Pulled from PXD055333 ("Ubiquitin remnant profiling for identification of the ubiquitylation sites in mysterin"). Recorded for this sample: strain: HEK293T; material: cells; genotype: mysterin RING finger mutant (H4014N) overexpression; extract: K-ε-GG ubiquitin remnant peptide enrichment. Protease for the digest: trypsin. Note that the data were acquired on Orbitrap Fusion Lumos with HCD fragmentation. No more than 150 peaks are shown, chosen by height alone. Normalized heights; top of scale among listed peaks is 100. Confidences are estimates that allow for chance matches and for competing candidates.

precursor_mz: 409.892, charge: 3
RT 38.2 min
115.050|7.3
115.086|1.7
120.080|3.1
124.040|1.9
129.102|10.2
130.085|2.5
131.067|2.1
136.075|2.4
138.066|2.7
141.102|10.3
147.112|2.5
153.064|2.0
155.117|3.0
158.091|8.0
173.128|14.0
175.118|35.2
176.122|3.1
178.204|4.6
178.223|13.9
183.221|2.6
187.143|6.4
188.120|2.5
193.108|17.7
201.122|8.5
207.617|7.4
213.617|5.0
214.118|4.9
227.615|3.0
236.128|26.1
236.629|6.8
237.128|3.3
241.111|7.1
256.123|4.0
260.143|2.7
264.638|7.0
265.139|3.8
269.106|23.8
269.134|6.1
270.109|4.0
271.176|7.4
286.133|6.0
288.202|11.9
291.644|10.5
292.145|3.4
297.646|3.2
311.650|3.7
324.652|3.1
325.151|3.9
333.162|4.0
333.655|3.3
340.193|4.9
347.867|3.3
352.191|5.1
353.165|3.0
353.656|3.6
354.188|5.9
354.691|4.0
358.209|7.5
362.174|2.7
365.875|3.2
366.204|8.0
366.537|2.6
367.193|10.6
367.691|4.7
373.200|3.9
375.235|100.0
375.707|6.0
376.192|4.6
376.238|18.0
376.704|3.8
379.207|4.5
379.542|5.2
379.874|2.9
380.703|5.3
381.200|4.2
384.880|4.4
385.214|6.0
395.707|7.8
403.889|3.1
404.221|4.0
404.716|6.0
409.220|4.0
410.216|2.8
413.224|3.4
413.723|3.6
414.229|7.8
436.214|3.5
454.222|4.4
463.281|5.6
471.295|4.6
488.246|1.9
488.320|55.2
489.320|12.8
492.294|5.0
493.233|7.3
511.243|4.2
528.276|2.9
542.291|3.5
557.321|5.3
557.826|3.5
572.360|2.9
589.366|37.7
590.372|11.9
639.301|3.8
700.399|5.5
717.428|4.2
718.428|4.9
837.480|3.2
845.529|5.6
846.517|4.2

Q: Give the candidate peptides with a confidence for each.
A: HMK(+114.04)QTLSLR, 0.99

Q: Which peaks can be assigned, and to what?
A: [(158.091, "y1-17"), (173.128, "internal LS-28"), (175.118, "y1"), (176.122, "y1 M+1"), (188.120, "y3^2"), (201.122, "internal LS"), (241.111, "a2"), (256.123, "b3^2"), (269.106, "b2"), (270.109, "b2 M+1"), (271.176, "y2-17"), (288.202, "y2"), (358.209, "y3-17"), (375.235, "y3"), (376.238, "y3 M+1"), (403.889, "precursor-18^3"), (404.221, "precursor-17^3"), (471.295, "y4-17"), (488.320, "y4"), (489.320, "y4 M+1"), (493.233, "b3-18"), (511.243, "b3"), (589.366, "y5"), (590.372, "y5 M+1"), (639.301, "b4"), (700.399, "y6-17"), (717.428, "y6")]

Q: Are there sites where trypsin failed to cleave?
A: It has none.

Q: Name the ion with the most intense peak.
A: Ion y3 is the peak at m/z 375.235: the last 3 residues (SLR), charge 1+.

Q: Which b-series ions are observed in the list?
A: b2, b3 and b4.

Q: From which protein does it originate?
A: Palmitoyltransferase ZDHHC13 (ZDHHC13, Q8IUH4), residues 564 to 572.